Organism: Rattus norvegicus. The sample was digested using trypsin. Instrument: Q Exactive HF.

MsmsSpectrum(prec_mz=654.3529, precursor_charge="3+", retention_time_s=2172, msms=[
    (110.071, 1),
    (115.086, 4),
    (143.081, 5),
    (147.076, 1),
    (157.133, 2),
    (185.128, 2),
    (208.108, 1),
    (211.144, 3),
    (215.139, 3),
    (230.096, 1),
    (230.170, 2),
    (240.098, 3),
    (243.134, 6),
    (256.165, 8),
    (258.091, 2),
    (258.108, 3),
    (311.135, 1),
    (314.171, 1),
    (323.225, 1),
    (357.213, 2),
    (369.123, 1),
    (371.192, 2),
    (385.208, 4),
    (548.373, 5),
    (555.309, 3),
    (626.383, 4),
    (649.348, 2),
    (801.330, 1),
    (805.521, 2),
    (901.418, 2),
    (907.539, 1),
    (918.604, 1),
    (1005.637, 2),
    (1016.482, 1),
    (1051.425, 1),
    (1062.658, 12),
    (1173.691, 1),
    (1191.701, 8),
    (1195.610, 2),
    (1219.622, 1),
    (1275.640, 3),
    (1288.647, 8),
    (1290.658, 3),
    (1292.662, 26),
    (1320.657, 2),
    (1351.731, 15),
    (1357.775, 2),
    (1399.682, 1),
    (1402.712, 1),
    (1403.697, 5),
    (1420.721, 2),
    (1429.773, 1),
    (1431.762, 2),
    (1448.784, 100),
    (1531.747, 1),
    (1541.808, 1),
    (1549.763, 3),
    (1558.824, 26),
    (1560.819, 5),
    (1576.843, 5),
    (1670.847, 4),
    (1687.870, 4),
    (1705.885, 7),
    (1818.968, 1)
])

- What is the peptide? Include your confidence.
  AALEQPC[Carbamidomethyl]EGSLTRPK[TMTpro]
ID confidence: 0.99

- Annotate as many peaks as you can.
  a2+ 115.086; b2+ 143.081; internal AL-CO 157.133; internal AL 185.128; internal LT 215.139; internal PC[Carbamidomethyl]-CO 230.096; internal EQ-H2O 240.098; internal LE 243.134; b3+ 256.165; internal PC[Carbamidomethyl] 258.091; internal EQ 258.108; internal ALE 314.171; a4+ 357.213; internal LEQ 371.192; b4+ 385.208; y2+ 548.373; y4+ 805.521; y5+ 918.604; y6+ 1005.637; y7+ 1062.658; y8-H2O+ 1173.691; y8+ 1191.701; y9+ 1351.731; y10-NH3+ 1431.762; y10+ 1448.784; y11-H2O+ 1558.824; y11+ 1576.843; y12-H2O+ 1687.870; y12+ 1705.885; y13+ 1818.968